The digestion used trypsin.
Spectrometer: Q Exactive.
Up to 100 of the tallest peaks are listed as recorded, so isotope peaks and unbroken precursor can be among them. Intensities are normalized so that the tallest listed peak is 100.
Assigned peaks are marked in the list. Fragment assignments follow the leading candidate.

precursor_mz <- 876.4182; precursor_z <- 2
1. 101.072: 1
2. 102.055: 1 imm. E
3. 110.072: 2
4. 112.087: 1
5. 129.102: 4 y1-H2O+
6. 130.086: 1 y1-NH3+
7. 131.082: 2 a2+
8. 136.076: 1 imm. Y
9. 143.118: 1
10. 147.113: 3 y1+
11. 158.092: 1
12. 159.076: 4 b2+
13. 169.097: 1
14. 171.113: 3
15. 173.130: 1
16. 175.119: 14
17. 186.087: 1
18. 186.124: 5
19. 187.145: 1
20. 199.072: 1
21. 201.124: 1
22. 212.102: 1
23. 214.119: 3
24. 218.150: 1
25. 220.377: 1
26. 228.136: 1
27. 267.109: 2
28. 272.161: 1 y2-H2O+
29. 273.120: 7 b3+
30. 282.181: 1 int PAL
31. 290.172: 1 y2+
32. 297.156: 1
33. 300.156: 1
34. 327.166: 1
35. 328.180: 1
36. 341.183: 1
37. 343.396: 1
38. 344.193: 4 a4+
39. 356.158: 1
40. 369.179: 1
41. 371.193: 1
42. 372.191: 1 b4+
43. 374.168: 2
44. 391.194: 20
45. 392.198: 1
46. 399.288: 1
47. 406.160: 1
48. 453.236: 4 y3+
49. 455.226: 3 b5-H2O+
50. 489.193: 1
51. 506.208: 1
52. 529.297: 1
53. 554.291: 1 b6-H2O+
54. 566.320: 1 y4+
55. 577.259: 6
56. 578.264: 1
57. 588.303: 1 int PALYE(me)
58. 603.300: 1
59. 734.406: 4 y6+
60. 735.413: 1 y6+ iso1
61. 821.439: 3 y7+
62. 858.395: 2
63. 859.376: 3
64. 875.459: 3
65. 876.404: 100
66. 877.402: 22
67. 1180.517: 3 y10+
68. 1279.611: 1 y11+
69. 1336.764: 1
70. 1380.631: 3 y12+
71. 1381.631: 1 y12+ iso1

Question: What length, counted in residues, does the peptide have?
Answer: Peptide length = 16 residues.

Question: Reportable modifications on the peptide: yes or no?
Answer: Yes, methylation on E15.

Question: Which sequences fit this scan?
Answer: SANVTVDDESPALYE(me)K
Probability: 90%

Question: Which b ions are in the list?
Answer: b2, b3 and b4.

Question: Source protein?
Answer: HMA domain-containing protein (NCU03368, Q1K4Z9), residues 47 to 62.

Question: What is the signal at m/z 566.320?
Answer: mz=566.320; ion=y4+; description=the last 4 residues (LYEK), charge 1+